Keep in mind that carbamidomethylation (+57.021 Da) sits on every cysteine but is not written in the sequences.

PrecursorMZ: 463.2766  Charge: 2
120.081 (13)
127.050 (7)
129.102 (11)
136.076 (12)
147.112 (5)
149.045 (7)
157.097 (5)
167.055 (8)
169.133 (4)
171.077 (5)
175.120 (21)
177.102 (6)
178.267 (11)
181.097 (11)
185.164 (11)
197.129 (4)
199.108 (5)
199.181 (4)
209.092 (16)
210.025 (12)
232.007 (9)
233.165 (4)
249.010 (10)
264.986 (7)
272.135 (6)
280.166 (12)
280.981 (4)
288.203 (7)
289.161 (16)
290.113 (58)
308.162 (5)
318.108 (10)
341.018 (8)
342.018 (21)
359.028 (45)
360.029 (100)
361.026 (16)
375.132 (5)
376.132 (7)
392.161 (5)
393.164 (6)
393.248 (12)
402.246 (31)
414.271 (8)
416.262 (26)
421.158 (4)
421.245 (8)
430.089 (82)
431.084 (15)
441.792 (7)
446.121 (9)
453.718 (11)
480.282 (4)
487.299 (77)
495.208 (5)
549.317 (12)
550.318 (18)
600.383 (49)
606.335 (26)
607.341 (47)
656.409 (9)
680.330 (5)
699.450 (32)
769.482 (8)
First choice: EPVLAQLR, near certain, 99%
Mods: none
Chemical formula: C41H72N12O12
Calculated mass: 924.5393 Da
Precursor mass error: -0.7 ppm
Matched intensity: 24%
Bonds covered: 6 of 7
Measured neutral mass: 924.539 Da
Stretches of unproven order: E1-P2
Ion assignments:
mz,ion
175.12,y1
288.20,y2
416.26,y3
487.30,y4
600.38,y5
699.45,y6
209.09,b2-H2O
308.16,b3-H2O
421.25,b4-H2O
199.11,a2

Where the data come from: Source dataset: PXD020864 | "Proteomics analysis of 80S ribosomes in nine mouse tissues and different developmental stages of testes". Sample species: Mus musculus. The study profiles the protein composition of 80S monosomes purified from nine adult mouse tissues to look for tissue-specific ribosome heterogeneity. It also profiles testes at 1, 2, 3 and 4 weeks after birth to follow ribosome composition during testis development. Sample conditions: material: testis; time: 4 weeks postnatal; extract: 80S ribosome (monosome) proteins. Proteins were cut into peptides with trypsin. Mass spectrometer Orbitrap Fusion Lumos, fragmentation HCD.